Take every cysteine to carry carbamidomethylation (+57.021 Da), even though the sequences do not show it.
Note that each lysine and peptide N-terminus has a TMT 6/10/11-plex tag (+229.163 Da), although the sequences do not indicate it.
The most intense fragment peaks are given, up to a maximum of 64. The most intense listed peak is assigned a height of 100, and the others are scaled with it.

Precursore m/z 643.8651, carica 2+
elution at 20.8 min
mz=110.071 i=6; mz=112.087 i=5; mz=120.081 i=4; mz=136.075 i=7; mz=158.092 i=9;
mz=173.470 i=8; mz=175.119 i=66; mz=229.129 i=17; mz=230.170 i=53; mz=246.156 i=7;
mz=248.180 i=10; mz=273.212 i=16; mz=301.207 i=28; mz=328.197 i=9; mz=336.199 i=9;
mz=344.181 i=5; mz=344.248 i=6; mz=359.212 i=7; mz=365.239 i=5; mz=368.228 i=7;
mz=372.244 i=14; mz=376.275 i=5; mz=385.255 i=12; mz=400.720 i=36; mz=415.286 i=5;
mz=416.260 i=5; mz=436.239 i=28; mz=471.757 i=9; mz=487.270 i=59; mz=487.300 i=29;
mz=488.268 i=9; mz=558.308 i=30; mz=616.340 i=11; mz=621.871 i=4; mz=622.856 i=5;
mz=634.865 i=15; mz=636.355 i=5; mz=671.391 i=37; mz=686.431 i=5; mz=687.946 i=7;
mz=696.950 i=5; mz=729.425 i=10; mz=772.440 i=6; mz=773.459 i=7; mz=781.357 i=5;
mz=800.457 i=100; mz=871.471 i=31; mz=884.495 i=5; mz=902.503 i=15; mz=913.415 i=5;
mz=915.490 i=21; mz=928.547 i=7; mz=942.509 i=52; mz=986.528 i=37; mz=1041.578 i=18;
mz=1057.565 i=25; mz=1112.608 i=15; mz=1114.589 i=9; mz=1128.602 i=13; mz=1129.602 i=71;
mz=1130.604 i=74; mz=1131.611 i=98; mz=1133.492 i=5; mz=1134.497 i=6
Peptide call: AADAIEAAVAR
Probability correct: 0.99
PTMs: only the fixed ones
Monoisotopic mass: 1285.7193 Da
Precursor mass error: -2.8 ppm
Cleavages seen: 10 of 10
Protein match: Uncharacterized protein (CTHT_0011900, G0S106)
Neutral mass: 1285.716 Da
Residues the ladder does not order: none
Matched peaks: {"imm R-NH3": 112.087, "y1-NH3": 158.092, "y1": 175.119, "y2-NH3": 229.129, "cleaved tag": 230.170, "y2": 246.156, "a1": 273.212, "b1": 301.207, "y3-NH3": 328.197, "a2": 344.248, "b2": 372.244, "y4": 416.260, "b3": 487.270, "y5": 487.300, "b4": 558.308, "y6": 616.340, "p-H2O++": 634.865, "b5": 671.391, "y7": 729.425, "y8": 800.457, "b7": 871.471, "y9": 915.490, "b8": 942.509, "y10": 986.528, "b9": 1041.578, "b10": 1112.608}

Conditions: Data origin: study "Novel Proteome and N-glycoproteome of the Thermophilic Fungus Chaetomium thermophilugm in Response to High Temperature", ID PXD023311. The biological material was derived from Thermochaetoides thermophila. enzyme=trypsin. The instrument in this experiment was Q Exactive Plus; ions were fragmented by HCD.